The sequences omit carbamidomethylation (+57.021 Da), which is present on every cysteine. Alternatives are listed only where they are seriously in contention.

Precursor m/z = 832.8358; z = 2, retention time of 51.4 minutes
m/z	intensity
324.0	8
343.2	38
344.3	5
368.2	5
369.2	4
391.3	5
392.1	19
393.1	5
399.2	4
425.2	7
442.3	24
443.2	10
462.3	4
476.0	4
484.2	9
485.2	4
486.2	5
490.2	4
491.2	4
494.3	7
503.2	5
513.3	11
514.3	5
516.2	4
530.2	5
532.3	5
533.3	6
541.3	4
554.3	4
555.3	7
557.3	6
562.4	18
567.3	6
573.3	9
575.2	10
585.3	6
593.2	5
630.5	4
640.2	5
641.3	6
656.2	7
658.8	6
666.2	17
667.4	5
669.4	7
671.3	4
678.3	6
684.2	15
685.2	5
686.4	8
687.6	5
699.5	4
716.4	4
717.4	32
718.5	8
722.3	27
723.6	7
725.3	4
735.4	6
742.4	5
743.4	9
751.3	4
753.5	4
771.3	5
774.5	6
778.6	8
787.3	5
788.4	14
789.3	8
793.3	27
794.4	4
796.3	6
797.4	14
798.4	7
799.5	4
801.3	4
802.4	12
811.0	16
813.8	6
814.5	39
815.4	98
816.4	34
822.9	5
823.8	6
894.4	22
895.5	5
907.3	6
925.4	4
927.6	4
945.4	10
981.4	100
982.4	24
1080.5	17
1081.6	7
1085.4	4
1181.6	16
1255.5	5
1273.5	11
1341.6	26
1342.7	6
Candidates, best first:
- YCCTVSTACGLGCR: 98%
PTMs: only the fixed ones
Chemical formula: C64H105N21O23S4
Theoretical neutral mass: 1663.6575 Da
Explained intensity: 38%
Observed mass: 1663.657 Da
Termini: one end was not made by the enzyme
Fragment assignments: b2 at 324.0 | y3 at 392.1 | y3 13C at 393.1 | b3 at 484.2 | y5 at 562.4 | b4 at 585.3 | a5 at 656.2 | b5-H2O at 666.2 | b5-H2O 13C at 667.4 | b5 at 684.2 | b5 13C at 685.2 | y6 at 722.3 | b6 at 771.3 | y7 at 793.3 | y7 13C at 794.4 | y8 at 894.4 | y8 13C at 895.5 | b8-H2O at 925.4 | y9 at 981.4 | y9 13C at 982.4 | y10 at 1080.5 | y10 13C at 1081.6 | b9-H2O at 1085.4 | y11 at 1181.6 | b11-H2O at 1255.5 | b11 at 1273.5 | y12 at 1341.6 | y12 13C at 1342.7

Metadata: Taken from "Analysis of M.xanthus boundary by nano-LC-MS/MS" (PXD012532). Material from Myxococcus xanthus DK 1622 was analysed. The sample: strain: DK1622; material: colony cells from interaction zone; medium: CTT agar (1.5%); pairing: wild type with wild type (non-boundary); genotype: wild type. Digestion enzyme: trypsin. The measurements used LTQ Orbitrap Velos as the mass spectrometer and CID for fragmentation. Expect fragment mass errors of up to 0.5 m/z.